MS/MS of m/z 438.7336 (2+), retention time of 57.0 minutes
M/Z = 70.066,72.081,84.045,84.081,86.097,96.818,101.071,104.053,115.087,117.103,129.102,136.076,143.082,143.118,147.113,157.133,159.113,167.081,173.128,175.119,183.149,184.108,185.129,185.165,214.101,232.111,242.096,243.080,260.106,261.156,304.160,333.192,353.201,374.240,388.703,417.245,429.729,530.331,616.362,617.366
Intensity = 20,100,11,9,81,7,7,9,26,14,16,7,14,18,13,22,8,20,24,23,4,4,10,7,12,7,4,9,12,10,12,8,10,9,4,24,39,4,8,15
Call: QMSLLER
Est. probability: 99%
PTMs: none
Elemental formula: C36H65N11O12S
Theoretical neutral mass: 875.4535 Da
Intensity explained: 39%
Bond coverage: 5 of 6
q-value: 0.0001
Protein: NADP-specific glutamate dehydrogenase (gdhA, P00370)
Protein positions: 47-53
Stretches of unproven order: Q1-M2
Assignments: 84.045 imm(E-H2O); 86.097 imm(L/I); 101.071 a1; 104.053 imm(M); 175.119 y1; 232.111 a2; 242.096 b2-H2O; 243.080 b2-NH3; 260.106 b2; 304.160 y2; 417.245 y3; 429.729 prec-H2O^2; 530.331 y4; 617.366 y5

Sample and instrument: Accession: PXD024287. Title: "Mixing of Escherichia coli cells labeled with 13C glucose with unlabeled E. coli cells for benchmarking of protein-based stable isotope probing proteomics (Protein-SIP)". Sample origin: Escherichia coli. Sample conditions: strain: K-12; material: cell pellet; medium: M9 minimal medium with glucose. Proteins were proteolysed with trypsin. The spectra come from Q Exactive Plus, and fragmentation was by HCD.